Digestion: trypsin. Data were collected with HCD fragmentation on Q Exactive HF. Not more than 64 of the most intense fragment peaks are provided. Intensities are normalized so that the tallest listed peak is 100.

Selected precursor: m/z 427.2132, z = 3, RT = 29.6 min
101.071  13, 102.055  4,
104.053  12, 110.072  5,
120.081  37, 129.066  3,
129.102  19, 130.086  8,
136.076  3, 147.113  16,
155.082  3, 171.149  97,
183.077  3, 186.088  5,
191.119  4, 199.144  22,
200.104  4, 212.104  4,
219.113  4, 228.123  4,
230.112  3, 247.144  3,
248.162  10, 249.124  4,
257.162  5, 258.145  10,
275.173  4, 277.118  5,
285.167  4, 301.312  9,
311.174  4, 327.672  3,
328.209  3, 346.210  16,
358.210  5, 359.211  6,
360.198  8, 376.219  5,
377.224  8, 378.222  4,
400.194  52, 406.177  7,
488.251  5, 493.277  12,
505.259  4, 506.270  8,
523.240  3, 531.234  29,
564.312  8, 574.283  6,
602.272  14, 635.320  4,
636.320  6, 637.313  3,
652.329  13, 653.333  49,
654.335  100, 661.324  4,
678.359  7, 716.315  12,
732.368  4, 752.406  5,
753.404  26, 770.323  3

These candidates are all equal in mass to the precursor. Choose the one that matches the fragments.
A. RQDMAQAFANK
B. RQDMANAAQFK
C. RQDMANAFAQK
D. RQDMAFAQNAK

The answer is C. Ion matches (b and y): 6 for A, 10 for B, 12 for C and 6 for D.

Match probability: 0.99
Identified fragments: 147.113: y1, 275.173: y2, 346.210: y3, 493.277: y4, 247.144: y4++, 564.312: y5, 678.359: y6, 285.167: b2, 400.194: b3, 531.234: b4, 602.272: b5, 716.315: b6, 129.102: y1-H2O, 130.086: y1-NH3, 257.162: y2-H2O, 258.145: y2-NH3, 732.368: y7-NH3, 770.323: b7-NH3, 101.071: Q immonium, 104.053: M immonium, 120.081: F immonium